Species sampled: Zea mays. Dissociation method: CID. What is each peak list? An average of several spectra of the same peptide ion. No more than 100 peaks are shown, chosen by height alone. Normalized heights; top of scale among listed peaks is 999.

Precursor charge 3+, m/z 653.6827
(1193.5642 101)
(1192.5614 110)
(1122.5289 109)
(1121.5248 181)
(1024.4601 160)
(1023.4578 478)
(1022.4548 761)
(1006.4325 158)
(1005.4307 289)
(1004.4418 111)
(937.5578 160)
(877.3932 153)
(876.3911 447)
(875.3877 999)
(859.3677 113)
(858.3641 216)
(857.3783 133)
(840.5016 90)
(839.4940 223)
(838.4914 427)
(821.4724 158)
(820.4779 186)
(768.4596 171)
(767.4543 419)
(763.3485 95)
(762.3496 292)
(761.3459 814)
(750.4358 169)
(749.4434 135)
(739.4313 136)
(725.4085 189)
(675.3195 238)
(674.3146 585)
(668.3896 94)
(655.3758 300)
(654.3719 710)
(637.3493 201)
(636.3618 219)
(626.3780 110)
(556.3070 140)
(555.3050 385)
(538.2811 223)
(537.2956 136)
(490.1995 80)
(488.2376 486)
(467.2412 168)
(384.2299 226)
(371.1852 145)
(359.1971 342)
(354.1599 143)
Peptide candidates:
1. QLELAVLAVFNSWESPR: near certain
Modified residues: none
Chemical formula: C90H139N23O26
Calculated mass: 1958.0262 Da
Share of listed intensity explained: 85%
Backbone bonds with an ion: 10 of 16
From protein: Pyruvate, phosphate dikinase 1, chloroplastic (PPDK1, P11155)
Protein's organism: Zea mays
Order taken from the database: Q1-E3, L4-A5, V6-L7, S15-R17
Peak labels: 354.1599 = b3-NH3+, 359.1971 = y3+, 371.1852 = b3+, 467.2412 = b4-NH3+, 488.2376 = y4+, 537.2956 = b5-H2O+, 538.2811 = b5-NH3+, 555.3050 = b5+, 556.3070 = b5+ isotope, 636.3618 = b6-H2O+, 637.3493 = b6-NH3+, 674.3146 = y5+, 675.3195 = y5+ isotope, 749.4434 = b7-H2O+, 761.3459 = y6+, 762.3496 = y6+ isotope, 763.3485 = y6+ 2nd isotope, 767.4543 = b7+, 768.4596 = b7+ isotope, 820.4779 = b8-H2O+, 821.4724 = b8-H2O+ isotope, 838.4914 = b8+, 839.4940 = b8+ isotope, 840.5016 = b8+ 2nd isotope, 857.3783 = y7-H2O+, 858.3641 = y7-NH3+, 859.3677 = y7-NH3+ isotope, 875.3877 = y7+, 876.3911 = y7+ isotope, 877.3932 = y7+ 2nd isotope, 937.5578 = b9+, 1004.4418 = y8-H2O+, 1005.4307 = y8-NH3+, 1006.4325 = y8-NH3+ isotope, 1022.4548 = y8+, 1023.4578 = y8+ isotope, 1024.4601 = y8+ 2nd isotope, 1121.5248 = y9+, 1122.5289 = y9+ isotope, 1192.5614 = y10+, 1193.5642 = y10+ isotope